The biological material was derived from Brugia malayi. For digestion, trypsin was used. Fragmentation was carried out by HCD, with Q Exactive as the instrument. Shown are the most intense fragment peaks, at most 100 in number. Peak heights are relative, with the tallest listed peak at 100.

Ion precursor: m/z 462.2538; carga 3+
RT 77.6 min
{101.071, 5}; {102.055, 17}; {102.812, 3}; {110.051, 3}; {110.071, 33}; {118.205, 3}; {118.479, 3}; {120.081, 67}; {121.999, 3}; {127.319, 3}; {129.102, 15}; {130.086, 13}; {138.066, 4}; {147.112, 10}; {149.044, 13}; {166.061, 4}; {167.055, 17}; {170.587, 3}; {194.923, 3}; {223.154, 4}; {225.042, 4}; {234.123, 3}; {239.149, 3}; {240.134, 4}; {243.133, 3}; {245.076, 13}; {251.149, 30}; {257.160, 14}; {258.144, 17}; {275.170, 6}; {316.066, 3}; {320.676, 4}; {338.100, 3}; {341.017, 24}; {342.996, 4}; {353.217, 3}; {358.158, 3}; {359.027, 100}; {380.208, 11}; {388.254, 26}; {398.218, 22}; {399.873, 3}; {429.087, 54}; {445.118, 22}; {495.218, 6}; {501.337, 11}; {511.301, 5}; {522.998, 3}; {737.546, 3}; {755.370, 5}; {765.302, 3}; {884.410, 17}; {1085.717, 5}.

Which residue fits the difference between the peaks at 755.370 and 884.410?
The spacing of 129.040 matches glutamate (E), whose residue mass is 129.043.

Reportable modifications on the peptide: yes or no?
No, none to report.

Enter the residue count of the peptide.
The peptide is 11 residues long.

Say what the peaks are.
120.081 Imm-F; 110.071 Imm-H; 388.254 y3; 398.218 b3; 884.410 b7; 258.144 y2-NH3; 102.055 Imm-E; 129.102 y1-H2O; 257.160 y2-H2O; 130.086 y1-NH3; 501.337 y4; 380.208 b3-H2O; 147.112 y1; 275.170 y2; 495.218 internal HLED; 101.071 Imm-Q; 755.370 b6; 511.301 b4; 320.676 b5++; 358.158 internal LED

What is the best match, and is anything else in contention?
FLHLEDELLQK
ID confidence: 0.99

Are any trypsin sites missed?
No missed cleavages.

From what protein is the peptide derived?
Bm11049, isoform b (Bm11049, A0A0H5SBP8), residues 291 to 301.

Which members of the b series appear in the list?
b3, b4, b5, b6 and b7.